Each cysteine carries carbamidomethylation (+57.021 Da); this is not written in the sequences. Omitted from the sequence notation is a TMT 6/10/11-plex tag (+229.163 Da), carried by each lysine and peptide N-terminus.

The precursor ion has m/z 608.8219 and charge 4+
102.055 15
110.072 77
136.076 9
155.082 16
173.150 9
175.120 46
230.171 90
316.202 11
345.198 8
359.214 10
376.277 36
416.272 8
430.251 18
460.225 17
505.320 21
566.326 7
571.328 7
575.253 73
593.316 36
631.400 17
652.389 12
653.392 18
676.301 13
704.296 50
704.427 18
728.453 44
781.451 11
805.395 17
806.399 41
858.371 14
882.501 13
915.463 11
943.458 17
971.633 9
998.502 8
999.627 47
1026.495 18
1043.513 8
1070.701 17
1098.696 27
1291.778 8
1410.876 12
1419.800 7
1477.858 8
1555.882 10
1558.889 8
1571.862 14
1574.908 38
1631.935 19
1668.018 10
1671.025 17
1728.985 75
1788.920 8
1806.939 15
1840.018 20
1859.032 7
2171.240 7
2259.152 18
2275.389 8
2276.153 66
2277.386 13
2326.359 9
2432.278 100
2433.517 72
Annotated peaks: [(175.120, "y1"), (704.427, "y4"), (1291.778, "y7"), (1477.858, "y8"), (1574.908, "y9"), (1631.935, "y10"), (1728.985, "y11"), (345.198, "b1"), (460.225, "b2"), (575.253, "b3"), (704.296, "b4"), (858.371, "b6"), (1840.018, "y12-H2O"), (676.301, "a4"), (2432.278, "p"), (102.055, "E immonium"), (230.171, "whole tag")]
Proposed peptide: DDDEPGPWTKEGKDR, 99%
Elemental formula: C97[13C]12H169N24[15N]3O35 | Mass error: -0.1 ppm | Bonds covered: 10 of 14 | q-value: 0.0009 | Source protein: E3 ubiquitin-protein ligase UHRF1 (UHRF1, Q96T88) | Measured neutral mass: 2431.258 Da

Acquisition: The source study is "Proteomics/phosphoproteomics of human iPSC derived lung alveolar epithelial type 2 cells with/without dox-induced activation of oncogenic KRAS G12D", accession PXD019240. Species: Homo sapiens. Sample conditions: strain: iPSC line with NKX2-1 GFP and SFTPC tdTomato reporters; material: iPSC-derived alveolar epithelial type 2 cells; genotype: doxycycline-inducible KRAS G12D in AAVS1; extract: whole proteome; tmt mix: doxycycline vs vehicle. The proteins had been digested by trypsin. Source instrument: Q Exactive HF-X. Multiply charged fragments may be listed at their singly charged m/z, since the data were charge-deconvoluted.